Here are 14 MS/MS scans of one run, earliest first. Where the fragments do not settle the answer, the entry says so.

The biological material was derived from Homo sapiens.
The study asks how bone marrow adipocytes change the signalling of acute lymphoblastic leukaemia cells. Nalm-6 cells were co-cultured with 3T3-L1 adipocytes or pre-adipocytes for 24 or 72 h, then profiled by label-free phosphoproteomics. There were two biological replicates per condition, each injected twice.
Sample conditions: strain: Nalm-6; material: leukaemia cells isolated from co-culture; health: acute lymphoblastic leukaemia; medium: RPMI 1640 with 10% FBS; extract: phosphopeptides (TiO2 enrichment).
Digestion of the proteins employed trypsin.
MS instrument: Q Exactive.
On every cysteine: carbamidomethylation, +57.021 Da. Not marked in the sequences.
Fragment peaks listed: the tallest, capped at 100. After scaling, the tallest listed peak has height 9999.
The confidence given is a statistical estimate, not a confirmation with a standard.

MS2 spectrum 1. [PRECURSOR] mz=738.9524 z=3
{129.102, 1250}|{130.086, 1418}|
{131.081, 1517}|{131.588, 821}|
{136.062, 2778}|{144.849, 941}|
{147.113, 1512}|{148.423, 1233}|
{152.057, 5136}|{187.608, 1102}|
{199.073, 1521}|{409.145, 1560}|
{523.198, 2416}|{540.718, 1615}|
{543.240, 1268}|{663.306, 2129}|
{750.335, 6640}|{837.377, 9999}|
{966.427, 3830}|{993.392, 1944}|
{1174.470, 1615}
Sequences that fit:
* LDHGEES(ph)NESAESSSNWEK, probability 80%
* LDHGEESNES(ph)AESSSNWEK, probability 5%
Same sequence; the site is what is uncertain.
Ions assigned (top candidate):
y1-H2O 129.102
y1-NH3 130.086
y1 147.113
b10-H3PO4++ 540.718
y5 663.306
y6 750.335
y7 837.377
y8 966.427
b9-H3PO4 993.392

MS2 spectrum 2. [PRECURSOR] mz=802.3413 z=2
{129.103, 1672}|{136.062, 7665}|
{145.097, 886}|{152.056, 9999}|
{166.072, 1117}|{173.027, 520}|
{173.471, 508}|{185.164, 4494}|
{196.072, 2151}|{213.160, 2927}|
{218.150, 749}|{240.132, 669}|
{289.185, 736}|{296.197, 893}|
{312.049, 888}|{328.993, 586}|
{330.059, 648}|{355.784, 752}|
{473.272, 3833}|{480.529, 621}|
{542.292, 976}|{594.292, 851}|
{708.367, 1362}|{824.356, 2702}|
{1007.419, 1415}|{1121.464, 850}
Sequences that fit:
* VLTANS(ph)NPSS(ph)PSAAK, probability 95%
Precursor mass error: -0.7 ppm
Intensity explained: 42%
Residues the ladder does not order: V1-L2, T3-N7, P8-S10, P11-S12, A14-K15
Ions assigned:
y1-H2O 129.103
a2 185.164
b2 213.160
y2 218.150
y3 289.185
b3-H2O 296.197
y5 473.272
y6-H3PO4 542.292
y8 824.356
y10-H3PO4 1007.419
y11-H3PO4 1121.464

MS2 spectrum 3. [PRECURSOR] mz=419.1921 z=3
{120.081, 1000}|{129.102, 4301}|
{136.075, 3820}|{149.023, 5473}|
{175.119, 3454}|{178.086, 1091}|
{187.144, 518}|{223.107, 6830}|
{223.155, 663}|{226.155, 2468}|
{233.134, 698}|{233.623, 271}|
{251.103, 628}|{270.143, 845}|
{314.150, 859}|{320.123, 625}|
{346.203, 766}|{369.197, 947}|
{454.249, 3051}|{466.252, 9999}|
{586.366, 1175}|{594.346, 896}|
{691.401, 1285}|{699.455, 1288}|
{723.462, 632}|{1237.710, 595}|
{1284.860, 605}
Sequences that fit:
* SYS(ph)FPKPGHR, probability 99%
Precursor mass error: -0.2 ppm
Intensity explained: 65%
Residues the ladder does not order: S1-Y2, S3-F4, G8-H9
Ions assigned:
immonium F 120.081
immonium Y 136.075
y1 175.119
a2 223.107
int PK 226.155
b2 251.103
b3-H3PO4 320.123
y6++ 346.203
y3 369.197
y8-H3PO4++ 454.249
y4 466.252
y5 594.346
y6 691.401

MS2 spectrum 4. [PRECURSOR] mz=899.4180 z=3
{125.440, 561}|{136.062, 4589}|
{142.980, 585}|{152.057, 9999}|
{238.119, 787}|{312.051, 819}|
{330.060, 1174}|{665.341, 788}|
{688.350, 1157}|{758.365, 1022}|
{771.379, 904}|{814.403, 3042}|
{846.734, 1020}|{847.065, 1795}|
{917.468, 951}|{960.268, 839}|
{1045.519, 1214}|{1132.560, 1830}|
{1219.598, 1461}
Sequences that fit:
* SAPAS(ph)PNHAGVLSAHSSGAQTPESLSR, probability 35%
* S(ph)APASPNHAGVLSAHSSGAQTPESLSR, probability 20%
Same sequence; the site is what is uncertain.
Ions assigned (top candidate):
b3-H2O 238.119
y6 688.350
y16++ 814.403
y8 917.468
y10 1045.519
y11 1132.560
y12 1219.598

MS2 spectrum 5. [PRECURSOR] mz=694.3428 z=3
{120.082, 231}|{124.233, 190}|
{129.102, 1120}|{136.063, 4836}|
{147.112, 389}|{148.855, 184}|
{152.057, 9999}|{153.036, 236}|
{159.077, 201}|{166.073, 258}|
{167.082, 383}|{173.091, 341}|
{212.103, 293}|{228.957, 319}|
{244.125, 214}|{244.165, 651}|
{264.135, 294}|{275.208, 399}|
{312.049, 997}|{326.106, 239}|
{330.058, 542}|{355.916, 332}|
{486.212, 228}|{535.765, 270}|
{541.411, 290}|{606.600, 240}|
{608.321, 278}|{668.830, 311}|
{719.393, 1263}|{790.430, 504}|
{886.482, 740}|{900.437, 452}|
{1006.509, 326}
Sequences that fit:
* AAS(ph)PPLKGSVSSEASELDKK, probability 90%
Precursor mass error: -1.1 ppm
Intensity explained: 19%
Residues the ladder does not order: A1-S3, P4-K7, G8-S11, S12-E13, S15-D18
Ions assigned:
y1-H2O 129.102
y1 147.112
b3-H3PO4 212.103
y2 275.208
y13++ 668.830
y6 719.393
y7 790.430
y17++ 886.482
y9 1006.509

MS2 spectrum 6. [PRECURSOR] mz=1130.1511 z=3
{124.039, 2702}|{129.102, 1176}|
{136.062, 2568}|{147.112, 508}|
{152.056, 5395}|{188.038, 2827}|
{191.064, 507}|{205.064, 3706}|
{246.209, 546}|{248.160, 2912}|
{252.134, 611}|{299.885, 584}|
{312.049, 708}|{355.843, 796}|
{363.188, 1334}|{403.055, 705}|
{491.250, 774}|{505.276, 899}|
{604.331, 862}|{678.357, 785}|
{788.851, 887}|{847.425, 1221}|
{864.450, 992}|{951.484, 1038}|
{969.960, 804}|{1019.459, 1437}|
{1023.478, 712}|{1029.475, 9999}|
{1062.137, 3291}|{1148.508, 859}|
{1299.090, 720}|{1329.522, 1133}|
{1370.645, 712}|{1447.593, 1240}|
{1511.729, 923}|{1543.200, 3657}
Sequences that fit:
* GM(ox)PPGLQGQSVSSGSSEIKS(ph)DDEGDENLQDTK, probability 55%
* GM(ox)PPGLQGQSVSSGSS(ph)EIKSDDEGDENLQDTK, probability 5%
* GM(ox)PPGLQGQSVS(ph)SGSSEIKSDDEGDENLQDTK, probability 5%
* GM(ox)PPGLQGQSVSSGS(ph)SEIKSDDEGDENLQDTK, probability 5%
Same sequence; the site is what is uncertain.
Ions assigned (top candidate):
y1-H2O 129.102
y1 147.112
b2 205.064
y2 248.160
int PPG 252.134
y3 363.188
y4 491.250
b6-CH4SO 505.276
y5 604.331
y7 847.425
y9 1019.459
y30+++ 1062.137
y10 1148.508
y13-H3PO4 1447.593

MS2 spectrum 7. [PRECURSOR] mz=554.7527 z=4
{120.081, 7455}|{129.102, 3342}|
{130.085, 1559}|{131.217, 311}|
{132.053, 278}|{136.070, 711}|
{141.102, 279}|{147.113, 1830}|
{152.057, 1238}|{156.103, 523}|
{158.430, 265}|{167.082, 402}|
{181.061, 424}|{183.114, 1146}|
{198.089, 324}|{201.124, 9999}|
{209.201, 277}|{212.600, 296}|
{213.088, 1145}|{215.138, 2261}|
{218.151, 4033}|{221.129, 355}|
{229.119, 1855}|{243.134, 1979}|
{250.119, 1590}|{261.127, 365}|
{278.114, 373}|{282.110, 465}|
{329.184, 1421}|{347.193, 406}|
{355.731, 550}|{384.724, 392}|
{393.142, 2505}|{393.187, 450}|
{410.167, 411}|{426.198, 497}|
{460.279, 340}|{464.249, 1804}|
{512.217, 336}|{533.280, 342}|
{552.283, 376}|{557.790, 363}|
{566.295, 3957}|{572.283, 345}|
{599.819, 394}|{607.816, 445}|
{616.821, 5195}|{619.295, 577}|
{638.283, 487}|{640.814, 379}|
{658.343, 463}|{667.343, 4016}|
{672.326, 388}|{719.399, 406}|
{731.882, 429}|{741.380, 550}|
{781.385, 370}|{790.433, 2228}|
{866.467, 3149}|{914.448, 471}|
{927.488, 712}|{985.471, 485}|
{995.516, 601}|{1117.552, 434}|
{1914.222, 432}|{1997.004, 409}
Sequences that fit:
* DLQS(ph)PDFTTGFHSDKIEAK, probability 98%
Precursor mass error: -0.8 ppm
Intensity explained: 70%
Residues the ladder does not order: D1-L2, Q3-F7, G10-F11, S13-K15
Ions assigned:
immonium F 120.081
y1-H2O 129.102
y1-NH3 130.085
y1 147.113
a2 201.124
int PD 213.088
int IE-CO 215.138
y2 218.151
b2 229.119
int IE 243.134
a3 329.184
y3 347.193
b4-H3PO4 426.198
y4 460.279
y8++ 464.249
y10++ 566.295
y11-H2O++ 607.816
y11++ 616.821
b6-H3PO4 638.283
y12-H2O++ 658.343
y12++ 667.343
y7 790.433
y8 927.488

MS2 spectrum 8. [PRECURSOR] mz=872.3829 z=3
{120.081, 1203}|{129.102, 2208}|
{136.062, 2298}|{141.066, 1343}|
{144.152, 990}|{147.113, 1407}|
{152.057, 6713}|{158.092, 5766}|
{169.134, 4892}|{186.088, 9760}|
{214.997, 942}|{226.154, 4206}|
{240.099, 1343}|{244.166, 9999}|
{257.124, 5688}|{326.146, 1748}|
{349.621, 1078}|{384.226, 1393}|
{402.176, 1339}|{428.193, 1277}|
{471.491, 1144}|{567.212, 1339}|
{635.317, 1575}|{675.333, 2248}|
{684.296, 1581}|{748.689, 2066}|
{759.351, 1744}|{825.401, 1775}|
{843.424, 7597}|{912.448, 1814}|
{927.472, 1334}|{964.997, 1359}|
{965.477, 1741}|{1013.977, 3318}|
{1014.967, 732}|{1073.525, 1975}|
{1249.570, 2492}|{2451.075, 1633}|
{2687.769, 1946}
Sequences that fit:
* NAASFPLRS(ph)PQPVCS(ph)PAGSEGTPK, probability 90%
Precursor mass error: -0.7 ppm
Intensity explained: 61%
Residues the ladder does not order: N1-A2, S4-Q11, P12-S15, P16-A17, G18-T22
Ions assigned:
immonium F 120.081
y1-H2O 129.102
y1 147.113
a2 158.092
b2 186.088
y2-H2O 226.154
b3-NH3 240.099
y2 244.166
b3 257.124
b4-H2O 326.146
y4-H2O 384.226
y7 675.333
int PLRS(ph)PQ 759.351
y9 843.424
y10-H3PO4 912.448
y19-H3PO4++ 1013.977
b11 1249.570

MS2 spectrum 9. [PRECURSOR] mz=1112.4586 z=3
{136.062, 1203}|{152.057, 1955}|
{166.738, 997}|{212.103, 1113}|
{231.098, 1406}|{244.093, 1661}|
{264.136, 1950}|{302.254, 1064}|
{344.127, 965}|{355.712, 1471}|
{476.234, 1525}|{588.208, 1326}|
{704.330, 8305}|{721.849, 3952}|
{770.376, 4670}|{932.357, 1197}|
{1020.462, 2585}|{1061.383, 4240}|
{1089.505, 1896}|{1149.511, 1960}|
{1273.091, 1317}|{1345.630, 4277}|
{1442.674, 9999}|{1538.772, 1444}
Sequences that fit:
* TEQDPNCSEPDAEGVS(ph)PPPVESQTPMDVDK, probability 85%
Precursor mass error: +0.3 ppm
Intensity explained: 79%
Residues the ladder does not order: T1-E2, Q3-S8, P10-S16, P19-V20, S22-T24, P25-M26, D27-K30
Ions assigned:
int PN 212.103
b2 231.098
int QD 244.093
int PMD 344.127
y4 476.234
int PNCSE 588.208
y6 704.330
y13++ 721.849
y14++ 770.376
b8 932.357
y9 1020.462
b9 1061.383
y10 1149.511
y12 1345.630
y13 1442.674

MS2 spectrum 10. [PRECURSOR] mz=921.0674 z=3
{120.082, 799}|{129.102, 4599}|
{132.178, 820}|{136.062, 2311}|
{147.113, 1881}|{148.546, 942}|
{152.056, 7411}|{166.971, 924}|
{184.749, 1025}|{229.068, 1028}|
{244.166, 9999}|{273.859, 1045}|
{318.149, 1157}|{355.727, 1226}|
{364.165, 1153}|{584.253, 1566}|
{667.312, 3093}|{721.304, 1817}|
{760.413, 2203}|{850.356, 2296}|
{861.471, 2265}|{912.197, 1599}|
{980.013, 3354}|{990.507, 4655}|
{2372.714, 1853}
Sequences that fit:
* KSFSKEELMS(ph)S(ph)DLEETAGSTSIPK, probability 15%
* KSFS(ph)KEELMSS(ph)DLEETAGSTSIPK, probability 10%
* KSFS(ph)KEELMS(ph)SDLEETAGSTSIPK, probability 10%
* KS(ph)FSKEELMSS(ph)DLEETAGSTSIPK, probability 10%
Same sequence; the site is what is uncertain.
Ions assigned (top candidate):
immonium F 120.082
y1-H2O 129.102
y1 147.113
y2 244.166
y8 760.413
y9 861.471
y10 990.507

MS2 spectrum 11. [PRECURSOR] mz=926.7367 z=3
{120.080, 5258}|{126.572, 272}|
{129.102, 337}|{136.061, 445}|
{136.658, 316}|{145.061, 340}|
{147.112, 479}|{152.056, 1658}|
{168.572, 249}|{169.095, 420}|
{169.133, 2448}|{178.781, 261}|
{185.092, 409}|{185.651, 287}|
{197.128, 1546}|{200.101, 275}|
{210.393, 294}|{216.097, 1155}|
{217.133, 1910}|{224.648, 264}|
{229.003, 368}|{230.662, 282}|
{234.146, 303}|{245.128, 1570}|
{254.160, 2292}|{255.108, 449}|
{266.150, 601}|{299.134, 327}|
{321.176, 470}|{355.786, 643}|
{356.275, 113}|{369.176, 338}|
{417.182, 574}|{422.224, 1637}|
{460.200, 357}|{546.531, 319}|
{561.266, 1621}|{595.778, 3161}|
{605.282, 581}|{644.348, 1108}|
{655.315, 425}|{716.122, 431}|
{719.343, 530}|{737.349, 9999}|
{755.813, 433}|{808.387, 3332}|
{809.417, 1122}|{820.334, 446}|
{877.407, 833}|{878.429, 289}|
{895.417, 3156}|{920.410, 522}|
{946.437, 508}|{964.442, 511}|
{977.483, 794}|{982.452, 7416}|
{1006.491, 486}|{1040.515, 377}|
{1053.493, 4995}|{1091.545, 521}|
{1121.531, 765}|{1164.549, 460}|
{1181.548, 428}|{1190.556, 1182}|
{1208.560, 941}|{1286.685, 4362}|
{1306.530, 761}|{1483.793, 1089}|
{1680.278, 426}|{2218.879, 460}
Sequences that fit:
* FPPPQELS(ph)QDSFGSQASSAPSMTSSK, probability 90%
* FPPPQELSQDS(ph)FGSQASSAPSMTSSK, probability 10%
Same sequence; the site is what is uncertain.
Precursor mass error: -0.3 ppm
Intensity explained: 61%
Residues the ladder does not order: F1-P2, P3-L7, S8-S11, F12-S14, P20-M22
Ions assigned (top candidate):
immonium F 120.080
y1-H2O 129.102
int GS 145.061
y1 147.112
int AP 169.095
int PS 185.092
int QA 200.101
int SQ 216.097
a2 217.133
y2 234.146
b2 245.128
y3 321.176
y7++ 369.176
int PSMT 417.182
y4 422.224
y7-H2O 719.343
y7 737.349
y8 808.387
b7 809.417
y9-H2O 877.407
b8-H3PO4 878.429
y9 895.417
y10-H2O 964.442
y10 982.452
b9-H3PO4 1006.491
y11 1053.493
b10-H3PO4 1121.531
y12 1181.548
b11-H3PO4 1208.560
b11 1306.530

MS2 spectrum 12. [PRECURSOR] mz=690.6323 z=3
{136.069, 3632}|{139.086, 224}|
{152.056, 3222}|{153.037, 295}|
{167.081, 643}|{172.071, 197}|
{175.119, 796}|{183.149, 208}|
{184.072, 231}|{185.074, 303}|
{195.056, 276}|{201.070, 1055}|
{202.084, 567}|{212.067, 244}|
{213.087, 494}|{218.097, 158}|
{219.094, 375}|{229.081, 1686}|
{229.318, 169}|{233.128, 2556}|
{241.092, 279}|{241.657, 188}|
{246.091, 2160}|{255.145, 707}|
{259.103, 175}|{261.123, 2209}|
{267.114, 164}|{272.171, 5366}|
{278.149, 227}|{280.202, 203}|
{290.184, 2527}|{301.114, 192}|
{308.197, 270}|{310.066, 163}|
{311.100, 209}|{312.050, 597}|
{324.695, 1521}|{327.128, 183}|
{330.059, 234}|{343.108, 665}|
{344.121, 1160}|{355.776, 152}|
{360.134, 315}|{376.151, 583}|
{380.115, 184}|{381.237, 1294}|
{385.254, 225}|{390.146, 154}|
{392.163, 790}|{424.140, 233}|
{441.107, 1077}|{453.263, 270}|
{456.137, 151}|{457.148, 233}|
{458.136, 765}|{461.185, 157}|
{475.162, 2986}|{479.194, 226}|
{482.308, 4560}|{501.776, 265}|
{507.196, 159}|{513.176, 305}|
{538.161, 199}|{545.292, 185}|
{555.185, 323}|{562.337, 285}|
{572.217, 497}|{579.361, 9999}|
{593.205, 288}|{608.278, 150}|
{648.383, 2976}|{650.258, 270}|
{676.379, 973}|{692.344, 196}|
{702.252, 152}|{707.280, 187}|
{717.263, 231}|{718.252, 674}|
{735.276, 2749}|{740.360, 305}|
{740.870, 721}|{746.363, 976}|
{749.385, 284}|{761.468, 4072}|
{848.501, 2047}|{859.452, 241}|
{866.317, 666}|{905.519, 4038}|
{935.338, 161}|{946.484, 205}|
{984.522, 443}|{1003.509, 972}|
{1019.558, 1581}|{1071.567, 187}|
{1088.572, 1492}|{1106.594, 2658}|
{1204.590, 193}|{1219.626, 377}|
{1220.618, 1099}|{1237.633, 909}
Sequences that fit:
* KFESMY(ph)VEKLYGPY(ph)R, probability 55%
* KFESMY(ph)VEKLY(ph)GPYR, probability 15%
Same sequence; the site is what is uncertain.
Ions assigned (top candidate):
y1 175.119
y4-NH3 555.185
y4 572.217
y5-NH3 718.252
y5 735.276
b6 866.317
y9 1204.590

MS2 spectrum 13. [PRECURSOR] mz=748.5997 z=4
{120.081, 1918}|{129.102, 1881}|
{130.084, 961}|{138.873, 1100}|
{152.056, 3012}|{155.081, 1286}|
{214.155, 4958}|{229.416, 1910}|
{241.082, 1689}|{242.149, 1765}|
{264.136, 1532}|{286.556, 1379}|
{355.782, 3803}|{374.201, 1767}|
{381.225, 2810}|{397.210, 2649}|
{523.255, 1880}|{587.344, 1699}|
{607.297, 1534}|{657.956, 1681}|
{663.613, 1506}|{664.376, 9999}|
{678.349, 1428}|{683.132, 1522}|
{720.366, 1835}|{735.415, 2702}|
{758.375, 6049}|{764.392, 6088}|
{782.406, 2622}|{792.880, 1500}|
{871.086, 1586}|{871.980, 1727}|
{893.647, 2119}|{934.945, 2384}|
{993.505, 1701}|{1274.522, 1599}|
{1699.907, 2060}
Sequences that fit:
* QLPALDGSLMGPES(ph)PPAQEEEAPVSPHK, probability 85%
Precursor mass error: -1.2 ppm
Intensity explained: 56%
Residues the ladder does not order: Q1-L2, P3-S8, L9-S14, P15-E19, P23-S25, P26-K28
Ions assigned:
y1-H2O 129.102
y1-NH3 130.084
int GP 155.081
a2 214.155
b2 242.149
y3 381.225
int PALD 397.210
int PPAQE 523.255
y6 664.376
b7-NH3 678.349
y7 735.415
y14++ 758.375
b8-H2O 764.392
b8 782.406
y15-H3PO4++ 792.880
y9 993.505

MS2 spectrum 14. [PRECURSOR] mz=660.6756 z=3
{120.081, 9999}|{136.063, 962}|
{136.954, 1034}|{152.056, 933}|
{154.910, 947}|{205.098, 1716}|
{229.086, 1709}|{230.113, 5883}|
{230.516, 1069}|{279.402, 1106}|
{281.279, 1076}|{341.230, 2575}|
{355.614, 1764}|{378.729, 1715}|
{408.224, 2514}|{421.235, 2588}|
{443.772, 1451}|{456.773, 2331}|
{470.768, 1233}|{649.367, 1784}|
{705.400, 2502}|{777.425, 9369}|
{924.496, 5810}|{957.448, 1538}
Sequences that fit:
* ALRPPTS(ph)PGVFGALQNFK, probability 75%
* ALRPPT(ph)SPGVFGALQNFK, probability 10%
Same sequence; the site is what is uncertain.
Ions assigned (top candidate):
immonium F 120.081
int FG 205.098
b3 341.230
y3 408.224
y5 649.367
b7-H3PO4 705.400
y7 777.425
y8 924.496
b9 957.448